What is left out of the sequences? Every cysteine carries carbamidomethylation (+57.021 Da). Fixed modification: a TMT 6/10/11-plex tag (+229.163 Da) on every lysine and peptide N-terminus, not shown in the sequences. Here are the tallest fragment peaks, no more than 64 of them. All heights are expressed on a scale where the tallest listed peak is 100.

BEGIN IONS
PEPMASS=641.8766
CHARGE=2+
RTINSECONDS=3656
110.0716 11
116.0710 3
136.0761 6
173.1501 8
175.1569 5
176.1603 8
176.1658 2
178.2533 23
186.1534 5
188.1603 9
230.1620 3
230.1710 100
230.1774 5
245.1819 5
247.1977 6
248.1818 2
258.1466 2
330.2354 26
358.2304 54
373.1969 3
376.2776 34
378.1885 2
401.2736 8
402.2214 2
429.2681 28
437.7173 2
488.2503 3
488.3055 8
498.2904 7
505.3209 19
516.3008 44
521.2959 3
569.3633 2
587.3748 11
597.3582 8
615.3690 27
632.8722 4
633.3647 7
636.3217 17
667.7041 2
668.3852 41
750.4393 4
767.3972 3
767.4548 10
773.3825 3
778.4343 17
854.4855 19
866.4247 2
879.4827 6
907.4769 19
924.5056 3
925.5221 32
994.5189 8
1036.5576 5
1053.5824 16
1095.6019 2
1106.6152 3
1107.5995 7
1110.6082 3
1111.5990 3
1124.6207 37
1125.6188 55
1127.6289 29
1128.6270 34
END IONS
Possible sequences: {"QASVYEK": "secure, 99%"}
PTMs: only the fixed ones | Calculated monoisotopic mass: 1281.7334 Da | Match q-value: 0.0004 | Measured neutral mass: 1281.739 Da
Explained peaks: 230.1710 -> whole tag, 358.2304 -> b(1), 516.3008 -> b(3), 668.3852 -> y(3), 376.2776 -> y(1), 925.5221 -> y(6), 429.2681 -> b(2), 615.3690 -> b(4), 330.2354 -> a(1), 505.3209 -> y(2), 854.4855 -> y(5), 907.4769 -> b(6), 778.4343 -> b(5), 587.3748 -> a(4), 767.4548 -> y(4), 401.2736 -> a(2), 597.3582 -> b(4)-H2O, 488.3055 -> a(3), 633.3647 -> precursor-NH3 2+, 498.2904 -> b(3)-H2O, 879.4827 -> a(6), 136.0761 -> immonium Y, 632.8722 -> precursor-H2O 2+, 750.4393 -> a(5), 258.1466 -> ASV internal

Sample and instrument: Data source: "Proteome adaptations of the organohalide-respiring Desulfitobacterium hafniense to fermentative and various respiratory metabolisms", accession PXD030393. Sample from Desulfitobacterium hafniense DCB-2. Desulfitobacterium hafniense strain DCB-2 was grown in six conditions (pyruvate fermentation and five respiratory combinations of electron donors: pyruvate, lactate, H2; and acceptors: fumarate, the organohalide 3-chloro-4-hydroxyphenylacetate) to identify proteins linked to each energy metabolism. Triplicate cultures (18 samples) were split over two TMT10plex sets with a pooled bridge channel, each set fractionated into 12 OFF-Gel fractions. The sample: strain: DCB-2; material: cells; extract: OFF-Gel peptide fraction; fraction: 04. Protease: trypsin. Instrument = Orbitrap Fusion Lumos; fragmentation = HCD.